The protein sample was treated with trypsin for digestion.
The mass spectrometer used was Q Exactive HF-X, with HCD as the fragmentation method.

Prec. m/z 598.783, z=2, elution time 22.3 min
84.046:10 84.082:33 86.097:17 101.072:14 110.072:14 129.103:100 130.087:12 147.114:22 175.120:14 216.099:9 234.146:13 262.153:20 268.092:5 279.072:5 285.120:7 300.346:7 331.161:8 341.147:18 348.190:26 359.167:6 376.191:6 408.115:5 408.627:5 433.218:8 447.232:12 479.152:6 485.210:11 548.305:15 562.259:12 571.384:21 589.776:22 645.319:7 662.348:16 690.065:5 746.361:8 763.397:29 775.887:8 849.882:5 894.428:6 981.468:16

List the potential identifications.
1) QSSMTNSINSK (0.99)

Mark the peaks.
m/z 84.046: immonium Q-NH3
m/z 84.082: immonium K-NH3
m/z 86.097: immonium L/I
m/z 101.072: a1
m/z 129.103: y1-H2O
m/z 130.087: y1-NH3
m/z 147.114: y1
m/z 216.099: b2
m/z 234.146: y2
m/z 285.120: b3-H2O
m/z 331.161: y3-NH3
m/z 348.190: y3
m/z 548.305: y5
m/z 589.776: precursor-H2O 2+
m/z 645.319: y6-NH3
m/z 662.348: y6
m/z 763.397: y7
m/z 894.428: y8
m/z 981.468: y9

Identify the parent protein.
Uncharacterized protein (PF3D7_0822900, Q8IB63), residues 985 to 995.